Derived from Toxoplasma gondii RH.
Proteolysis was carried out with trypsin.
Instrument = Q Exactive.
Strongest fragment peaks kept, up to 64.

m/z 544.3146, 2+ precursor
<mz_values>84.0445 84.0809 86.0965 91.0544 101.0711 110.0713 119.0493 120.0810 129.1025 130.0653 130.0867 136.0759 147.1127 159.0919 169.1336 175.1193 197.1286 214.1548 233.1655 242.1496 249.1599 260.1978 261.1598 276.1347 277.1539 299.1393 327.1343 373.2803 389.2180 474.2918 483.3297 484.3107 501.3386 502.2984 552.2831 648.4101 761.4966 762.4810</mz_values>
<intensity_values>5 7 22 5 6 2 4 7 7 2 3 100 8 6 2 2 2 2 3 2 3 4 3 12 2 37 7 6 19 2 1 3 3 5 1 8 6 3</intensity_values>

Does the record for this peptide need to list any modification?
The answer is no.

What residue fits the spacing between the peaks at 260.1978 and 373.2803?
gap=113.0825; residue=leucine or isoleucine (L/I); residue mass=113.0841

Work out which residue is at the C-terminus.
K, that is, lysine.

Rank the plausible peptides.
{"YYIFQILK": "almost certain, 99%"}

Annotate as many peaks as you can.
{"Q-17 immonium": 84.0445, "K-17 immonium": 84.0809, "L/I immonium": 86.0965, "Q immonium": 101.0711, "F immonium": 120.0810, "y1-18": 129.1025, "y1-17": 130.0867, "Y immonium": 136.0759, "y1": 147.1127, "internal QI-28": 214.1548, "internal IF-28": 233.1655, "internal QI": 242.1496, "internal YI-28": 249.1599, "y2": 260.1978, "internal IF": 261.1598, "internal FQ": 276.1347, "internal YI": 277.1539, "a2": 299.1393, "b2": 327.1343, "y3": 373.2803, "internal IFQ": 389.2180, "y4-18": 483.3297, "y4-17": 484.3107, "y4": 501.3386, "internal YIFQ": 552.2831, "y5": 648.4101, "y6": 761.4966}